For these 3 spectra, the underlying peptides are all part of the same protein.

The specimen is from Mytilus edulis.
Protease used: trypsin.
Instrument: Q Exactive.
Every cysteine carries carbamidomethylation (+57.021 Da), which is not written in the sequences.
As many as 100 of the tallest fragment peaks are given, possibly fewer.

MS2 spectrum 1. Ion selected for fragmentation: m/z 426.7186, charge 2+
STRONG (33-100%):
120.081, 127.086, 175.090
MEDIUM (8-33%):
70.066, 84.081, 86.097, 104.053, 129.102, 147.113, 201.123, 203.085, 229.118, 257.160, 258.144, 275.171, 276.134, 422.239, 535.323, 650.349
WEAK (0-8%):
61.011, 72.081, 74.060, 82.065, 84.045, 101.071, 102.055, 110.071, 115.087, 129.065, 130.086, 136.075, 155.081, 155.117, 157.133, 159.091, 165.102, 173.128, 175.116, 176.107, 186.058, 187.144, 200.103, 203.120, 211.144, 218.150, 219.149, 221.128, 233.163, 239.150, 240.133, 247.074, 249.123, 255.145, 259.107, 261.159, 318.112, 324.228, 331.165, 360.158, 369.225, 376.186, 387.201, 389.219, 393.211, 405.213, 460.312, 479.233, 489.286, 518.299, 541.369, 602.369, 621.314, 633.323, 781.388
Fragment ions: 84.045 [immonium Q-17], 84.081 [immonium K-17], 86.097 [immonium L/I], 101.071 [immonium Q], 104.053 [immonium M], 120.081 [immonium F], 129.102 [y1-18], 130.086 [y1-17], 147.113 [y1], 175.090 [a2], 201.123 [int. DL-28], 203.085 [b2], 229.118 [int. DL], 233.163 [int. LF-28], 247.074 [int. MD], 257.160 [y2-18], 258.144 [y2-17], 261.159 [int. LF], 275.171 [y2], 276.134 [int. FQ], 318.112 [b3], 360.158 [int. MDL], 376.186 [int. DLF], 389.219 [int. LFQ], 405.213 [y3-17], 422.239 [y3], 518.299 [y4-17], 535.323 [y4], 633.323 [y5-17], 650.349 [y5], 781.388 [y6]
Peptide: AMDLFQK (almost certain, 99%)

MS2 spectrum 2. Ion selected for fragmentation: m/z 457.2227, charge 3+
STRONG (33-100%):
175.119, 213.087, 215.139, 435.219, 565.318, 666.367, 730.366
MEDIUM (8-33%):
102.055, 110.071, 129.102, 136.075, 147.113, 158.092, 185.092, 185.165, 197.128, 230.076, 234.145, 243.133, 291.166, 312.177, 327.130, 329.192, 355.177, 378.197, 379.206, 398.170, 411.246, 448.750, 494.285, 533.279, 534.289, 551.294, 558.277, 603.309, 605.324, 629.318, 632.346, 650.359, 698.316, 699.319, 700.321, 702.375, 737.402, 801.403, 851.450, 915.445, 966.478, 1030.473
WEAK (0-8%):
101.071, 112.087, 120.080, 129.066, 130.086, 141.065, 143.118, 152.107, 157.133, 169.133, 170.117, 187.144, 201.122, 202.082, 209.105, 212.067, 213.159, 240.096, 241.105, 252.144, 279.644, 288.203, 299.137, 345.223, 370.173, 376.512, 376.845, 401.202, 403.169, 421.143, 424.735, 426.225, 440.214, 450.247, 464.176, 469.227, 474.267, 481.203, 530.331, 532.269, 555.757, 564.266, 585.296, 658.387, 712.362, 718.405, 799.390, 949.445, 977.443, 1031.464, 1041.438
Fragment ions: 102.055 [immonium E], 110.071 [immonium H], 112.087 [immonium R-17], 158.092 [y1-17], 175.119 [y1], 215.139 [a2], 243.133 [b2], 279.644 [y4^2], 312.177 [y2], 327.130 [int. PDN], 376.512 [y10^3], 401.202 [y7^2], 411.246 [y3], 494.285 [y4-64], 532.269 [y10-64^2], 555.757 [y10-17^2], 558.277 [y4], 564.266 [y10^2], 565.318 [y5-64], 629.318 [y5], 666.367 [y6-64], 712.362 [y6-18], 730.366 [y6], 737.402 [y7-64], 801.403 [y7], 851.450 [y8-64], 915.445 [y8], 966.478 [y9-64], 1030.473 [y9]
Peptide: LEPDNATAM(+15.99)VHR (almost certain, 99%)

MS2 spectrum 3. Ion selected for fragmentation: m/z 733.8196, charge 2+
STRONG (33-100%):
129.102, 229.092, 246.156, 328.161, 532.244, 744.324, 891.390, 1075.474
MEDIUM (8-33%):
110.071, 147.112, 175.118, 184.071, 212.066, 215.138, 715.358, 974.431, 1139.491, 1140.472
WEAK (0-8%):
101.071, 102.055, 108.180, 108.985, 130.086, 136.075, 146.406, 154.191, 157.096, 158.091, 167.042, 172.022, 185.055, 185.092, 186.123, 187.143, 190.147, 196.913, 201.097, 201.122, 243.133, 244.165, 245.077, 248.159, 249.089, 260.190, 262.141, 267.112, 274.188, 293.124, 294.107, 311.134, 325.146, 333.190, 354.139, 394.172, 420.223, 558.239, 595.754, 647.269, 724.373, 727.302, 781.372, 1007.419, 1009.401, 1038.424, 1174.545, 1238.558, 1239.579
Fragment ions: 158.091 [y1-17], 175.118 [y1], 201.097 [a2], 201.122 [int. VT], 212.066 [b2-17], 229.092 [b2], 246.156 [y2], 249.089 [int. TM(+15.99)], 311.134 [b3-17], 328.161 [b3], 532.244 [y5], 558.239 [b5-18], 647.269 [y6], 727.302 [y7-17], 744.324 [y7], 891.390 [y8], 974.431 [y9-64], 1038.424 [y9], 1075.474 [y10-64], 1139.491 [y10], 1174.545 [y11-64], 1238.558 [y11]
Peptide: NNVTM(+15.99)FPDNGDAR (almost certain, 99%)

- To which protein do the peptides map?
  TOM70 (MEDL_47687, A0A8S3U2T2).

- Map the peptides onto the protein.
  NNVTMFPDNGDAR (268-280), LEPDNATAMVHR (306-317), AMDLFQK (365-371).

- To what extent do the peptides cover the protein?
  covered=32; length=415 residues; coverage=8%